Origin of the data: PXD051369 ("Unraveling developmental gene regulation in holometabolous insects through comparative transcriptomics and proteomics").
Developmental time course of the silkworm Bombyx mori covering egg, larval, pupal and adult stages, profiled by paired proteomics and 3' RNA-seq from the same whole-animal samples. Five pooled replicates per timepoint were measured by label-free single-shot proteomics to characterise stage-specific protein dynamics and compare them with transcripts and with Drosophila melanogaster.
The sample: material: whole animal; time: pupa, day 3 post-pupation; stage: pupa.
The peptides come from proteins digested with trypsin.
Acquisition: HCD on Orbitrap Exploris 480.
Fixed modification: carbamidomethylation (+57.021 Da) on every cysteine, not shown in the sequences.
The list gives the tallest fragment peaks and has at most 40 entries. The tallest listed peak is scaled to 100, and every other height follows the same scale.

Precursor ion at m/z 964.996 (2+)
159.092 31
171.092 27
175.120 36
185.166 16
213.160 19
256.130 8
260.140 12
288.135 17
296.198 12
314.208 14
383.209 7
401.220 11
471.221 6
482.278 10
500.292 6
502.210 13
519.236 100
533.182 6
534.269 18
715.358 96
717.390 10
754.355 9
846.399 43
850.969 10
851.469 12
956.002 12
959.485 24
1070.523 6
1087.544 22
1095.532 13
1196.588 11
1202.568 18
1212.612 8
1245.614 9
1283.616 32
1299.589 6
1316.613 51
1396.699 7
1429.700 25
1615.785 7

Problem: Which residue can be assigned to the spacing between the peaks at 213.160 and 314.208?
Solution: The peaks are 101.048 apart, matching threonine (T) with residue mass 101.048.

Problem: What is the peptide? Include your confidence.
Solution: VLTWLNDQLMPVPCSR (0.90)

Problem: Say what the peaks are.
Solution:
175.120 y1
519.236 y4
715.358 y6
846.399 y7
959.485 y8
1087.544 y9
1202.568 y10
1316.613 y11
1429.700 y12
1615.785 y13
213.160 b2
314.208 b3
500.292 b4
502.210 y4-NH3
1070.523 y9-NH3
1299.589 y11-NH3
296.198 b3-H2O
482.278 b4-H2O
185.166 a2
260.140 internal TW-CO
288.135 internal TW
383.209 internal LTW-H2O
401.220 internal LTW
471.221 internal LNDQ
159.092 imm. W

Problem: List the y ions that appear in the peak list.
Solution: y1, y4, y6, y7, y8, y9, y10, y11, y12 and y13.